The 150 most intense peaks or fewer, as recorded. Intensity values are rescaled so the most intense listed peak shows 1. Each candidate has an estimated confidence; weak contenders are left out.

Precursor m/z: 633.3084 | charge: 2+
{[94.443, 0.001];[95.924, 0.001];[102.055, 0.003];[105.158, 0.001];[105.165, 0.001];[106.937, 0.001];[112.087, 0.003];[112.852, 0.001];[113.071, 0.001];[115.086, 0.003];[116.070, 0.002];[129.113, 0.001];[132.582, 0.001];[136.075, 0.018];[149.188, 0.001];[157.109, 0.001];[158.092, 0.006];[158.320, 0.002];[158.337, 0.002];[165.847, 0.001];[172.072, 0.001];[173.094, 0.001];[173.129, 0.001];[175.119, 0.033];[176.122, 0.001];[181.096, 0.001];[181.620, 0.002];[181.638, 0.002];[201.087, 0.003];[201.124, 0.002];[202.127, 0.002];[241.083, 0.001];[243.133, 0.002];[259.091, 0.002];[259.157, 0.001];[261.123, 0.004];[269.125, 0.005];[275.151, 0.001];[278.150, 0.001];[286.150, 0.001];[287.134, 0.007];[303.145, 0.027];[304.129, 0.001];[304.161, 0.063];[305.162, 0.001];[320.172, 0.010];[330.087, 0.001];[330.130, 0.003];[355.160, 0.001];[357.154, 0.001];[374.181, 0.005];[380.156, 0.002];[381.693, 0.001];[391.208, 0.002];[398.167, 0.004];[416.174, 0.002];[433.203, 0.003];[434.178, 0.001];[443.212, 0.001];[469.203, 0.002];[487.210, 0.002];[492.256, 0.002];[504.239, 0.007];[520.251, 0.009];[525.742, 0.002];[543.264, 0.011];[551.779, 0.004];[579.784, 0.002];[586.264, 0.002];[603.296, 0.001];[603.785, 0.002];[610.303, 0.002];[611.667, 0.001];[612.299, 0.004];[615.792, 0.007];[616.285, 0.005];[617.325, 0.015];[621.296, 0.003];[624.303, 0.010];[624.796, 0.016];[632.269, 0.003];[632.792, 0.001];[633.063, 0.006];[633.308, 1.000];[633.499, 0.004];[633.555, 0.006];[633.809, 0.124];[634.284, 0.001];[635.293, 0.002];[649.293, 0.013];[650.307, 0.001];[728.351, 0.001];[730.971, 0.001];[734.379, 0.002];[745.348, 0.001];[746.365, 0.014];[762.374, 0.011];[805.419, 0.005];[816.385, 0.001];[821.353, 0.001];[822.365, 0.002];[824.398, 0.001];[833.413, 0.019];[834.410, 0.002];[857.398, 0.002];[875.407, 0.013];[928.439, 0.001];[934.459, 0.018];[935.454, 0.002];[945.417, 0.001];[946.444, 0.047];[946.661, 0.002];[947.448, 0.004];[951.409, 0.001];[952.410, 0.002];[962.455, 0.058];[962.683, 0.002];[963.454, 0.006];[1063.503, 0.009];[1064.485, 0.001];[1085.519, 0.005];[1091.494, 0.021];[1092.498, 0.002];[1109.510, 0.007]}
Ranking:
1) RESFEALEER, probability 75%
Observed mass: 1264.602 Da
Annotated peaks: precursor^2+ (633.308), precursor^2+ M+1 (633.809), y(2) (304.161), b(8) (962.455), y(1) (175.119), b(9) (1091.494), b(7) (833.413), a(8) (934.459), precursor-NH3^2+ (624.796), y(5) (617.325), y(6) (746.365), b(5) (649.293), precursor-H2O^2+ (624.303), a(9) (1063.503), b(4) (520.251), y(9) (1109.510), y(2)-NH3 (287.134), y(1)-NH3 (158.092), b(8) M+1 (963.454), a(7) (805.419), b(2)-NH3 (269.125), a(5) (621.296), imm E (102.055), y(3) (433.203), imm R-NH3 (112.087), internal EA (201.087), b(9) M+1 (1092.498), a(4) (492.256), y(3)-NH3 (416.174), internal EE (259.091), b(7) M+1 (834.410), a(8) M+1 (935.454), internal LE (243.133), y(6)-H2O (728.351), y(2) M+1 (305.162), y(1)-H2O (157.109), b(2) (286.150), internal EE-H2O (241.083), internal EALE (443.212), b(7)-NH3 (816.385), y(1) M+1 (176.122), a(1) (129.113)

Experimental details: Sample organism: Arabidopsis thaliana. Conditions of this sample: genotype: DCS3 overexpression (HA tag); treatment: immunoprecipitation bait DCS3 (HA tag). enzyme=trypsin. The fragmentation method was HCD, and the measurements were made on Orbitrap Fusion.